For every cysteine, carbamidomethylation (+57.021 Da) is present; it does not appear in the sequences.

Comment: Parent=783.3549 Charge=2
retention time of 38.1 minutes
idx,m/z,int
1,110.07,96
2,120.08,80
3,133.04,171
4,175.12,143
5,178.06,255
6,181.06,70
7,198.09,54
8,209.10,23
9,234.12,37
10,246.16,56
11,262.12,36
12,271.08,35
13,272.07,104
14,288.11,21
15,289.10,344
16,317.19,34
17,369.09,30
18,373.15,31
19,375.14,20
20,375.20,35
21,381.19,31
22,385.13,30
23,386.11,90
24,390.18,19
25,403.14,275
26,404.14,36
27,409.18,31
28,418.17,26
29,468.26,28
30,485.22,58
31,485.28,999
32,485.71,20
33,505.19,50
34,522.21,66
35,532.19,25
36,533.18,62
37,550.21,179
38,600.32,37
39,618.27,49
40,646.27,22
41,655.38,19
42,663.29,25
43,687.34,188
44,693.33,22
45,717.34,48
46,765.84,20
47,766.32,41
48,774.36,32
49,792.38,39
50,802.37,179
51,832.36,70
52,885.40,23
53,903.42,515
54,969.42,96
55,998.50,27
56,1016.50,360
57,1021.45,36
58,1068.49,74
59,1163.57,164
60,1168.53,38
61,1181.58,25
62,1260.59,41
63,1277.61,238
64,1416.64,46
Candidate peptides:
- CQNFLTDSDPAAAR, very high, 99%
Chemical formula: C64H100N20O24S
Calculated monoisotopic mass: 1564.6940 Da
Protein match: DUF3151 domain-containing protein (FRAAL6659, Q0RBA4)
Residues: 131-144
Residues whose order the peaks leave open: C1-Q2, S8-D9, P10-A11
Marked peaks:
  485.28 y5
  903.42 y9
  1016.50 y10
  289.10 b2
  403.14 b3
  1277.61 y12
  687.34 y7
  802.37 y8
  550.21 b4
  133.04 a1
  1163.57 y11
  175.12 y1
  272.07 b2-NH3
  386.11 b3-NH3
  120.08 Imm-F
  533.18 b4-NH3
  246.16 y2
  1260.59 y12-NH3
  234.12 int. NF-CO
  262.12 int. NF
  375.20 int. NFL
  317.19 y3
  385.13 b3-H2O
  468.26 y5-NH3
  998.50 y10-H2O
  532.19 b4-H2O
  663.29 b5
  885.40 y9-H2O
  646.27 b5-NH3
  375.14 a3
  390.18 int. QNF

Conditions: Organism of origin: Frankia alni ACN14a. The protease used was trypsin. Instrument used: Q Exactive.